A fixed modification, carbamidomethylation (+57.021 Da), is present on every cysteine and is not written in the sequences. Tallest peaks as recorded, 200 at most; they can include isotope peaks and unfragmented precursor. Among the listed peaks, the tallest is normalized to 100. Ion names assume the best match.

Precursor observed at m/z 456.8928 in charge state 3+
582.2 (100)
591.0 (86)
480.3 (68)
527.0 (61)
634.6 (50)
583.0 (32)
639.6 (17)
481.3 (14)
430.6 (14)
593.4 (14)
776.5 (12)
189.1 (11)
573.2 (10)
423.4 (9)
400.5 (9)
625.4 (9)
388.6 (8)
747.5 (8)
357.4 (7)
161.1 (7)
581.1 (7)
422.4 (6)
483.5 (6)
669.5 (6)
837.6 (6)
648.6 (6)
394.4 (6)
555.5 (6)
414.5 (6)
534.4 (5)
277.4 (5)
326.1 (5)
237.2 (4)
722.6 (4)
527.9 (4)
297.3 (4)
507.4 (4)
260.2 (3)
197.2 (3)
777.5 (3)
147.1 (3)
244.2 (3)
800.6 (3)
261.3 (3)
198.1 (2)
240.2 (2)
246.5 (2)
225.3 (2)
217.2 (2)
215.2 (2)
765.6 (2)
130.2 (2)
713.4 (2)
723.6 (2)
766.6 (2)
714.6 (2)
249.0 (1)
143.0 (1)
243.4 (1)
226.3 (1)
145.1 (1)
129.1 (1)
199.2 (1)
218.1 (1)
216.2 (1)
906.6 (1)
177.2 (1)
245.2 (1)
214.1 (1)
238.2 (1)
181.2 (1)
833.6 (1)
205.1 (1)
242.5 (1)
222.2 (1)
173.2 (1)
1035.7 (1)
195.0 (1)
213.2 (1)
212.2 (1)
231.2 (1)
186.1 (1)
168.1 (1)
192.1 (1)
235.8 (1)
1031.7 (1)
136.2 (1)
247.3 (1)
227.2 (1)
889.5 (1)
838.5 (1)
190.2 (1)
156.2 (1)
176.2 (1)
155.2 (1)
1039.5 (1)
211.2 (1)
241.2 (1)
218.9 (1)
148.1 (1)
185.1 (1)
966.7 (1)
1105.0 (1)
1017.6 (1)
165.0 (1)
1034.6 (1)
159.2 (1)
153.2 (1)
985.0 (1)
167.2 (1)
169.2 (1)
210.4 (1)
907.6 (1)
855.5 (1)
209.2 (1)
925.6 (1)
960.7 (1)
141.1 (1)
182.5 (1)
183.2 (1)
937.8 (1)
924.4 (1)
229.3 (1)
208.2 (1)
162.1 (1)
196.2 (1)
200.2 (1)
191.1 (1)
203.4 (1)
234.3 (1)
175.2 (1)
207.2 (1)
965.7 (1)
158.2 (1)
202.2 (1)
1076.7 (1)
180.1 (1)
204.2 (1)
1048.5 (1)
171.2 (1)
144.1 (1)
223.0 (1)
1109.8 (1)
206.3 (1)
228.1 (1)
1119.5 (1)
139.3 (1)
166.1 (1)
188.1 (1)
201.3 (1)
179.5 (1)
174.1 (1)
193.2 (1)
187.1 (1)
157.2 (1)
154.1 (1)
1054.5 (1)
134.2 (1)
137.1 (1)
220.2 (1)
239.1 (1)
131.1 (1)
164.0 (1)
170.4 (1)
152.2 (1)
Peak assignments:
147.1: y1
161.1: a2
189.1: b2
297.3: y5++
388.6: b7++ or y10-H2O+++
423.4: y3
480.3: y4
481.3: y4 iso1
483.5: y8++
527.0: y9++
582.2: y10-H2O++
591.0: y10++
593.4: y5
625.4: y11-H2O++
634.6: y11++
722.6: y6
723.6: y6 iso1
776.5: b7
777.5: b7 iso1
837.6: y7
838.5: y7 iso1
Leading candidate: TSQSKDEIGFEK - very high, 99%
Calculated monoisotopic mass: 1367.6569 Da | Share of listed intensity explained: 65% | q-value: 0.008 | Source protein: SH3 and PX domain-containing protein 2A (SH3PXD2A, Q5TCZ1) | Position in protein: 278-289 | Protein's organism: Homo sapiens | Observed mass: 1367.657 Da | Peptide ends: one end was not made by the enzyme

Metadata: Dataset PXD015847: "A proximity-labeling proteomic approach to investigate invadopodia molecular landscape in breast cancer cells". The biological material was derived from Homo sapiens. Conditions of this sample: strain: MDA-MB-231; material: cells; extract: avidin pulldown of biotinylated proteins. Digested with trypsin. The instrument used was LTQ Orbitrap Velos. Fragment masses are of low resolution, good to about 0.5 m/z.